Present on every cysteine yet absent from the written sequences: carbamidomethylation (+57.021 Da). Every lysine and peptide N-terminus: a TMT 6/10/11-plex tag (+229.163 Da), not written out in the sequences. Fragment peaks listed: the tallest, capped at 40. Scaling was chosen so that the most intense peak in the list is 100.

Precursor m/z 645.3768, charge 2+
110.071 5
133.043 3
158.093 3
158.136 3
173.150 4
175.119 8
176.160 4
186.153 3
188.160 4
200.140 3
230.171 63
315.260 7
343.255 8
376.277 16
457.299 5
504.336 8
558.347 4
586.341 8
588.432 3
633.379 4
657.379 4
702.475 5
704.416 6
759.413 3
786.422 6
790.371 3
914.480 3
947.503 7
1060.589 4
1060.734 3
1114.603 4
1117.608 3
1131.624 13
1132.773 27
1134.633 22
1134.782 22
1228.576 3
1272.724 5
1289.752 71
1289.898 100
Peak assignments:
* 230.17 = whole tag
* 315.26 = a1
* 343.26 = b1
* 376.28 = y1
* 457.30 = b2
* 504.34 = y2
* 558.35 = a3
* 586.34 = b3
* 633.38 = y3
* 657.38 = b4
* 704.42 = y4
* 786.42 = b5
* 914.48 = b6
* 947.50 = y6
* 1289.75 = precursor
Suggested sequence: LNEAEQK
Posterior probability: 99%
Formula: C50[13C]8H98N12[15N]2O18 | Calculated monoisotopic mass: 1288.7393 Da | Error: -0.2 ppm | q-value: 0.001 | Protein: Structural maintenance of chromosomes protein 6 (SMC6, Q96SB8) | Protein's organism: Homo sapiens | Measured neutral mass: 1288.739 Da

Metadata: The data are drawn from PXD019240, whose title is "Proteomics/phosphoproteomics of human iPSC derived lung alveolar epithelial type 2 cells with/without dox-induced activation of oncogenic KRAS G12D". The sample was obtained from Homo sapiens. Conditions of this sample: strain: iPSC line with NKX2-1 GFP and SFTPC tdTomato reporters; material: iPSC-derived alveolar epithelial type 2 cells; genotype: doxycycline-inducible KRAS G12D in AAVS1; extract: whole proteome; tmt mix: doxycycline vs vehicle. The protease used was trypsin. The data come from Q Exactive HF-X. Note that fragments of known charge are reported as if singly charged.